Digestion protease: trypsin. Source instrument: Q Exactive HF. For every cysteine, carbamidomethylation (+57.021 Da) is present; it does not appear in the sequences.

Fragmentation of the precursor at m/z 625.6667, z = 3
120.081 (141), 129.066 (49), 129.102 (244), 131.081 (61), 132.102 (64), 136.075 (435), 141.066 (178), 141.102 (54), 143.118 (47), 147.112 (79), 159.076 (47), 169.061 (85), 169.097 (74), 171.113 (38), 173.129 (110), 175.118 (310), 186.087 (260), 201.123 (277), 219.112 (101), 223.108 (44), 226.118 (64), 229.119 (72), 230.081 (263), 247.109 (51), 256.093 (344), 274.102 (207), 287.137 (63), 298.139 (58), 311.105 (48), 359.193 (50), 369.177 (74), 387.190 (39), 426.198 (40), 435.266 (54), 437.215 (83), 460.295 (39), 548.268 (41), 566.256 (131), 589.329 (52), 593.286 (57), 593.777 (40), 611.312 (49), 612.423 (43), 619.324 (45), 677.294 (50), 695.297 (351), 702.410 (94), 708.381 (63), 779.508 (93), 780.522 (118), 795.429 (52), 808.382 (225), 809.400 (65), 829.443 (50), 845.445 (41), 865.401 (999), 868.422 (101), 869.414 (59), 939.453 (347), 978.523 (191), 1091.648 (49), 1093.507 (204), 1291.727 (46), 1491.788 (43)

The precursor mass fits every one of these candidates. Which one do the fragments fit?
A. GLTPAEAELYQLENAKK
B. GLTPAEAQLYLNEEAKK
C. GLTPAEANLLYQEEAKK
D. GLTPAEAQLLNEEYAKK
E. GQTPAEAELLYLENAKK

(E)
b and y ion matches: 5 for A, 2 for B, 2 for C, 2 for D and 10 for E.

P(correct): 99%
Peak labels: 129.102 y1-H2O | 136.075 imm. Y | 147.112 y1 | 169.061 b2-NH3 | 186.087 b2 | 287.137 b3 | 437.215 b5-H2O | 460.295 y4 | 566.256 b6-H2O | 589.329 y5 | 702.410 y6 | 845.445 y15^2+ | 1091.648 y9 | 1291.727 y11 | 1491.788 y13